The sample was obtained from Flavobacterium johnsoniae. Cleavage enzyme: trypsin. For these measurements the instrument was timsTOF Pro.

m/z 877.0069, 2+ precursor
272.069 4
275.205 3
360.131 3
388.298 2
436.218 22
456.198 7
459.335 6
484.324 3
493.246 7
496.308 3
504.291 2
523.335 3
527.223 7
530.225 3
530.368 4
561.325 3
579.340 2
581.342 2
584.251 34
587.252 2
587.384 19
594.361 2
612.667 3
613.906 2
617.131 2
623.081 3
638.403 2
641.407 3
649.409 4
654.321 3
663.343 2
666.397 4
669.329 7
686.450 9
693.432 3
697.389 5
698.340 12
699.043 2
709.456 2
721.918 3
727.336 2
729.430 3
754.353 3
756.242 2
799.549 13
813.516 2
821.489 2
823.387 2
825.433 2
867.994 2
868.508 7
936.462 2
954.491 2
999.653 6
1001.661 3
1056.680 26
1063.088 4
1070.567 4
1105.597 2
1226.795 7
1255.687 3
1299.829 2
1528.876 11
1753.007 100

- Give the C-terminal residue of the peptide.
  K = lysine.

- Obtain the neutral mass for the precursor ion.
  With 1.00728 as the proton mass, (m/z − 1.00728) × 2 = 1751.999 Da.

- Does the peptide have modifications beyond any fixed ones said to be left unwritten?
  Reportable modification: yes; cyclisation to pyroglutamate on the N-terminus and carbamidomethylation on C4.

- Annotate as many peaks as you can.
  y2 +KK = 275.21; y3 +L = 388.30; y4 +A = 459.34; y5 +A = 530.37; y6 +G = 587.38; y7 +V = 686.45; y8 +L = 799.55; y10 +SL = 999.65; y11 +G = 1056.68; y13 +GI = 1226.80; y13²⁺ = 613.91; y14²⁺ +A = 649.41; y15²⁺ +C[+57.0215] = 729.43; y16 +A = 1528.88; y17²⁺ +L = 821.49; b4 = 456.20; b5 +A = 527.22; b6 +G = 584.25; b8 +IG = 754.35; b9-H2O = 823.39; b10-H2O = 936.46; precursor-H2O²⁺ = 867.99; precursor-NH3²⁺ = 868.51; precursor = 1753.01; int. AC[+57.0215]AG = 360.13

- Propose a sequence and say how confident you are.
  [-17.0265]-QLAC[+57.0215]AGIGSLLVGAALKK
Estimated confidence: confident
Could also be: none

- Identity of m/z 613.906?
  What appears at m/z 613.906 is y13²⁺, namely the last 13 residues (GIGSLLVGAALKK), charge 2+.